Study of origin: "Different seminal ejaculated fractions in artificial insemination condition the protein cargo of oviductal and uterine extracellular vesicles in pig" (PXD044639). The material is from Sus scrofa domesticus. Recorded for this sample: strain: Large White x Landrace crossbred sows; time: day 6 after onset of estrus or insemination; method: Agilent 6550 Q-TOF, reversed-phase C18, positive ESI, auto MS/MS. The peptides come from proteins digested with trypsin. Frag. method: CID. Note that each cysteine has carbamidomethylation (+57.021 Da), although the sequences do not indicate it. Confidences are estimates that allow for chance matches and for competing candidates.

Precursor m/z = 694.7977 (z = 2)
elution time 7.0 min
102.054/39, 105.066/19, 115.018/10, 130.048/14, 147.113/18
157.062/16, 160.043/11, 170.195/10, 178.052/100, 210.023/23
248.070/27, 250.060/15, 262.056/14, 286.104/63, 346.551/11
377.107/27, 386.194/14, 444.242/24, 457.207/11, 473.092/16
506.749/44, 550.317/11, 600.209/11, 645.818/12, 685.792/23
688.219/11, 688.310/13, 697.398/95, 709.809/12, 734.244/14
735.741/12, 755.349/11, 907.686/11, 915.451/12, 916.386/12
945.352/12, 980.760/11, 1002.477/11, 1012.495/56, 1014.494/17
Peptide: SCEPSGPETPEAK, probability 99%
Mods: only the fixed ones | Molecular formula: C56H89N15O24S | Monoisotopic mass: 1387.5926 Da | Mass error: -8.4 ppm | Cleavages seen: 6 of 12 | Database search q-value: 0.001 | Measured neutral mass: 1387.581 Da | Residues whose order the peaks leave open: S1-C2, S5-G6, P7-T9, P10-A12
Peak assignments:
imm E: 102.054
y1: 147.113
b2: 248.070
b3: 377.107
y7++: 386.194
y4: 444.242
y10++: 506.749
b6-H2O: 600.209
parent-H2O++: 685.792
y9: 915.451
b9: 945.352
y10: 1012.495